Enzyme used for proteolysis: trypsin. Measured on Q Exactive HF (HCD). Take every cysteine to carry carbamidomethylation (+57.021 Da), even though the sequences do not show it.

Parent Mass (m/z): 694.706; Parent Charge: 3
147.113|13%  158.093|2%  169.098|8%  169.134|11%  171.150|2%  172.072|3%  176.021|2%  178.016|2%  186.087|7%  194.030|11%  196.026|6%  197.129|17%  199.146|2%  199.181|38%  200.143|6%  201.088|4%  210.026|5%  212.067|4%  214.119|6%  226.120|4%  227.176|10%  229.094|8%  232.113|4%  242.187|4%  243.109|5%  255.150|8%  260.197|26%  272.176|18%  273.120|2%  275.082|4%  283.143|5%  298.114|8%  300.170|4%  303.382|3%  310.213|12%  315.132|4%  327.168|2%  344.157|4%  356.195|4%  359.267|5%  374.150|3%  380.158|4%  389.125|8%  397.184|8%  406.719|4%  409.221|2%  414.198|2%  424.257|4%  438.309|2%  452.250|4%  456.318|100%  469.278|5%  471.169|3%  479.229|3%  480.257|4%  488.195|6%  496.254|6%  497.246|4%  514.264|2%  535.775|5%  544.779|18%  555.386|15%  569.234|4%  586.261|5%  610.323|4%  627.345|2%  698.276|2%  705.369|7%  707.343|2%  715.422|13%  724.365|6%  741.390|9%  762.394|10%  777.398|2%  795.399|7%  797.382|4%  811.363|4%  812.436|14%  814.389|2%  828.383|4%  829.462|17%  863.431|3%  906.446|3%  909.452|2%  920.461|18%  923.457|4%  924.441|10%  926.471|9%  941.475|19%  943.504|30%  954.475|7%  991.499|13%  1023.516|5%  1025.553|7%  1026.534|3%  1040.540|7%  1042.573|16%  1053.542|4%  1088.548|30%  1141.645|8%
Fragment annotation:
- 147.113: y1 +K
- 260.197: y2 +L
- 359.267: y3 +V
- 456.318: y4 +P
- 555.386: y5 +V
- 715.422: y6 +C
- 829.462: y7 +N
- 943.504: y8 +N
- 1042.573: y9 +V
- 1141.645: y10 +V
- 227.176: b2 +LI
- 469.278: b5 +GNA
- 627.345: b7 +SA
- 741.390: b8 +N
- 941.475: b10 +AE
- 1040.540: b11 +V
- 242.187: y2-H2O
- 438.309: y4-H2O
- 406.719: y7-NH3++
- 926.471: y8-NH3
- 1025.553: y9-NH3
- 452.250: b5-NH3
- 610.323: b7-NH3
- 724.365: b8-NH3
- 795.399: b9-NH3
- 923.457: b10-H2O
- 924.441: b10-NH3
- 1023.516: b11-NH3
- 199.181: a2
- 158.093: int NA-CO
- 169.134: int VP-CO
- 171.150: int VV-CO
- 172.072: int GN
- 186.087: int NA
- 197.129: int VP
- 199.146: int VV
- 201.088: int AE
- 214.119: int VN
- 229.094: int NN
- 243.109: int GNA
- 273.120: int NAS
- 275.082: int NC
- 310.213: int PVL
- 315.132: int NAE
- 344.157: int NASA
- 356.195: int IGNA
- 374.150: int NCV
- 389.125: int NNC
- 414.198: int NAEV
- 488.195: int VNNC
Candidate peptides: {"LIGNASANAEVVNNCVPVLK": "confident"}
Mods: only the fixed ones
Formula: C89H152N26O29S
Monoisotopic mass: 2081.0939 Da
Neutral mass: 2081.096 Da